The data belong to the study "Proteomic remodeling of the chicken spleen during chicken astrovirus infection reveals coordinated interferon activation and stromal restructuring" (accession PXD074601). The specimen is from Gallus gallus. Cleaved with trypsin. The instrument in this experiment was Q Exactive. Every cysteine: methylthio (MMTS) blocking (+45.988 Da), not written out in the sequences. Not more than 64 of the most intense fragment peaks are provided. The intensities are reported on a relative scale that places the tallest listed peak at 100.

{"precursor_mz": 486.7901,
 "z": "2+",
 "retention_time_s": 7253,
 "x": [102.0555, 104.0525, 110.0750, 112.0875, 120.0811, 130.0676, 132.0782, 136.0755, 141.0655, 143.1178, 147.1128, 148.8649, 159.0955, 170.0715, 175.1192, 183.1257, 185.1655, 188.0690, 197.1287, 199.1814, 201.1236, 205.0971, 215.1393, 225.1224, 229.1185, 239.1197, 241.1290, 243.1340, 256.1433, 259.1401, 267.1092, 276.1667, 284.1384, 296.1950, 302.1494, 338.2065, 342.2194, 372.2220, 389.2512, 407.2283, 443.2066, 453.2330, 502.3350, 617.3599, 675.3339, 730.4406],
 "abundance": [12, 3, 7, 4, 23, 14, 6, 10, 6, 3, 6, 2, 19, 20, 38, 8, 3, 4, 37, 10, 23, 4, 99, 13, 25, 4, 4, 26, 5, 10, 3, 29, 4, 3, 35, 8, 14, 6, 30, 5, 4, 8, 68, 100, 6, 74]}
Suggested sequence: ELLDLLTR
Match probability: 0.99
Molecular formula: C43H77N11O14
Calculated mass: 971.5651 Da
Matched intensity: 68%
Backbone bonds with an ion: 6 of 7
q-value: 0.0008
Observed mass: 971.566 Da
Identified fragments: 617.3599 = y5, 215.1393 = a2, 730.4406 = y6, 502.3350 = y4, 175.1192 = y1, 389.2512 = y3, 276.1667 = y2, 243.1340 = b2, 229.1185 = internal LD, 201.1236 = internal LD-CO, 225.1224 = b2-H2O, 102.0555 = a1, 259.1401 = y2-NH3, 338.2065 = b3-H2O, 453.2330 = b4-H2O, 372.2220 = y3-NH3, 112.0875 = immonium R-NH3